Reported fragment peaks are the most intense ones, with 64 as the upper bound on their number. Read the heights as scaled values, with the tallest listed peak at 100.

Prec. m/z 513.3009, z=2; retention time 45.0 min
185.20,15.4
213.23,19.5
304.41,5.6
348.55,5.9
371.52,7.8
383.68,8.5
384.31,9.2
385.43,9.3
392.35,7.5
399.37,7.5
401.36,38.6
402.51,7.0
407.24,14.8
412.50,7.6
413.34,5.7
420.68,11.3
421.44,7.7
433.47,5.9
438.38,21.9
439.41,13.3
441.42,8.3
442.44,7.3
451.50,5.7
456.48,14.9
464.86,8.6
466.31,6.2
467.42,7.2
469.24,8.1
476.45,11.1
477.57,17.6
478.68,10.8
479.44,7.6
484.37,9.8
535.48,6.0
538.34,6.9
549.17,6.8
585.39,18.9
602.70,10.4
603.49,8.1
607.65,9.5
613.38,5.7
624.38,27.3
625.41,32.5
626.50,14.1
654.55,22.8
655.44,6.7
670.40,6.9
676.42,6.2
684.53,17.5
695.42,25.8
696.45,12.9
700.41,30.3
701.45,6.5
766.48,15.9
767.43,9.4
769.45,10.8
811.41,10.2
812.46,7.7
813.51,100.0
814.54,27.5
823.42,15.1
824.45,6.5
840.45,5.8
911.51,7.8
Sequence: IVLDALPER
Confidence in the match: confident, 99%
PTMs: none; Elemental formula: C46H80N12O14; Calculated monoisotopic mass: 1024.5917 Da; Precursor mass error: -4.3 ppm; Intensity explained: 40%; Taxon: Pseudomonas putida; Measured neutral mass: 1024.587 Da; Order not shown by the fragments: I1-V2, A5-L6, P7-R9
Peak identities:
a_2 185.20
b_2 213.23
y_3 401.36
y_3 iso1 402.51
y_7^2+ 407.24
b_4 441.42
a_5 484.37
y_5 585.39
b_6 625.41
b_6 iso1 626.50
y_6 700.41
y_6 iso1 701.45
y_7 813.51
y_7 iso1 814.54

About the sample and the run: Organism: Pseudomonas putida KT2440. Recorded for this sample: strain: KT2440; material: PHA granules; medium: M63 nitrogen-limited minimal medium with 15 mM sodium octanoate; time: 24 hours; extract: sucrose gradient granule isolation. The digestion used trypsin. Fragment spectra were generated by CID and measured on LTQ Orbitrap Velos. Low-resolution MS/MS; allow 0.5 m/z on fragment masses.